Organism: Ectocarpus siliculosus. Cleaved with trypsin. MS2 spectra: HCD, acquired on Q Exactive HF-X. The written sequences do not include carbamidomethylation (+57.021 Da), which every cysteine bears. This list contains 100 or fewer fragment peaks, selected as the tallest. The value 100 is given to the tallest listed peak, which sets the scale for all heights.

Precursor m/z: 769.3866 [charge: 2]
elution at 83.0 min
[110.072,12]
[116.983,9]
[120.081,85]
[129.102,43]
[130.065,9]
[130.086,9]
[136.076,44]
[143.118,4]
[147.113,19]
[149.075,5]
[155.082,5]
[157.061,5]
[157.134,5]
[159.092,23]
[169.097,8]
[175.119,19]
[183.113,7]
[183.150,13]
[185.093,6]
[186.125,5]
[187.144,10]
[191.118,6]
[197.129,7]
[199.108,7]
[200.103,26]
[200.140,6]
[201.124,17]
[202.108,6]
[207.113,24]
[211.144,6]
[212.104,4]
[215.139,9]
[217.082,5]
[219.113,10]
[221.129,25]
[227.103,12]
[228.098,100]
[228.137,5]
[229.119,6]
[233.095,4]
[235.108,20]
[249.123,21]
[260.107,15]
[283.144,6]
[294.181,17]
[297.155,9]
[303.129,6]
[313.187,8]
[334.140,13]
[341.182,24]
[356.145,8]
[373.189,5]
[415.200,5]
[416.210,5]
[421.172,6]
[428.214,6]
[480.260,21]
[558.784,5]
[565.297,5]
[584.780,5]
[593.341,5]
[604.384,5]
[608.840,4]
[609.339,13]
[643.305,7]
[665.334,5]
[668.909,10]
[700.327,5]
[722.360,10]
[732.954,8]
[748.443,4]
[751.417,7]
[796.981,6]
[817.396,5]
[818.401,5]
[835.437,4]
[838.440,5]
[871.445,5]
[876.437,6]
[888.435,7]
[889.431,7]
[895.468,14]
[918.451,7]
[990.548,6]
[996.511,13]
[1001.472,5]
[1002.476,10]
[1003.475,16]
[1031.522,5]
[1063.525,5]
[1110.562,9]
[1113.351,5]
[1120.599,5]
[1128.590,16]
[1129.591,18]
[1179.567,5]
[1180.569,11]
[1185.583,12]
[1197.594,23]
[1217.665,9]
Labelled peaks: y1 +K at 147.113, y2 +F at 294.181, y3 +W at 480.260, y4 +I at 593.341, y6 +GT at 751.417, y7 +S at 838.440, y8 +G at 895.468, y9 +T at 996.511, y10 +N at 1110.562, y11 +S at 1197.594, b2 +(+27.99)-AG at 157.061, b3 +A at 228.098, b4 +I at 341.182, b5 +S at 428.214, b7 +NT at 643.305, b8 +G at 700.327, y1-H2O at 129.102, y1-NH3 at 130.086, y11-H2O at 1179.567, y11-NH3 at 1180.569, a3 at 200.103, a4 at 313.187, internal SNT at 303.129, immonium F at 120.081, immonium W at 159.092
Sequence: (+27.99)-AGAISNTGSGTIWFK - good, 90%
Chemical formula: C69H104N18O22
Calculated monoisotopic mass: 1536.7573 Da
Intensity explained: 42%
Cleavages seen: 12 of 14
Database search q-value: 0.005
Species: Ectocarpus siliculosus
Order not shown by the fragments: A1-G2, G10-T11